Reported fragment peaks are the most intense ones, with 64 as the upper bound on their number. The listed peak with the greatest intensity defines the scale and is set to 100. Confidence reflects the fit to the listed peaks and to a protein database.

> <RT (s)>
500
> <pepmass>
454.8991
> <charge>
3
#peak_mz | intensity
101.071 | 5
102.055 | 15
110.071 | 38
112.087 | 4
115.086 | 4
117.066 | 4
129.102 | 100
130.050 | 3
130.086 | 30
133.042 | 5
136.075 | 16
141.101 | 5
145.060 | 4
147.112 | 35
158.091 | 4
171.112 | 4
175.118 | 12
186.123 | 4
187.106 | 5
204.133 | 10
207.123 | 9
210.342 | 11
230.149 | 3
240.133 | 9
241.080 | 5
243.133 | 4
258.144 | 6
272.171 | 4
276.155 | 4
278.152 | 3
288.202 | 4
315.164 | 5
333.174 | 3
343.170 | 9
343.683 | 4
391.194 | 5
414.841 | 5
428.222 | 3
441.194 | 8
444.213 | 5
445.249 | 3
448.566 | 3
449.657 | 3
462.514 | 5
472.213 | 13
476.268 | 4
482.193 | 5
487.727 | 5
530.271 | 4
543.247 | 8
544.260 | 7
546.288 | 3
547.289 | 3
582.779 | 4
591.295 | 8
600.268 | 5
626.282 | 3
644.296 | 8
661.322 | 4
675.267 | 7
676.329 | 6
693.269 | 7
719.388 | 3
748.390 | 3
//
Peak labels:
  147.112 y1
  276.155 y2
  476.268 y4
  591.295 y5
  719.388 y6
  343.170 b3
  472.213 b4
  543.247 b5
  644.296 b6
  444.213 b8^2+
  487.727 b9^2+
  129.102 y1-18
  130.086 y1-17
  258.144 y2-18
  626.282 b6-18
  102.055 imm. E
  112.087 imm. R-17
Putative IDs:
1) RADEATKDSLEK - confident
Modifications: none
Molecular formula: C55H95N17O23
Precursor error: -2.3 ppm
Backbone bonds with an ion: 9 of 11
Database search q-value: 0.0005
Neutral mass: 1361.675 Da
Order not fixed by the main ion series: R1-D3

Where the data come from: The sample is from Actinia fragacea. The digesting enzyme was trypsin. The mass spectrometer was Q Exactive HF.